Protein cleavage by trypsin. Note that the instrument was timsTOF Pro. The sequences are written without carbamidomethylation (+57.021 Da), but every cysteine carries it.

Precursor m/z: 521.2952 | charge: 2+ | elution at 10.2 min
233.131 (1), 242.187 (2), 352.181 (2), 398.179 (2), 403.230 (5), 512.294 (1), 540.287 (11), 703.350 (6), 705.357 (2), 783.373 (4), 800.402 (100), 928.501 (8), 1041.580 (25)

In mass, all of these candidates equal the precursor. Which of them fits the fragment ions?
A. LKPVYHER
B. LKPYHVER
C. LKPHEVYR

Final answer: B, LKPYHVER. The number of matched b and y ions is 5 for A, 7 for B and 5 for C.

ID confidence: almost certain
What each peak is: {"b2": 242.19, "y5^2": 352.18, "int. PYH": 398.18, "y3": 403.23, "p-18^2": 512.29, "y4": 540.29, "y5": 703.35, "y6-17": 783.37, "y6": 800.40, "y7": 928.50, "p": 1041.58}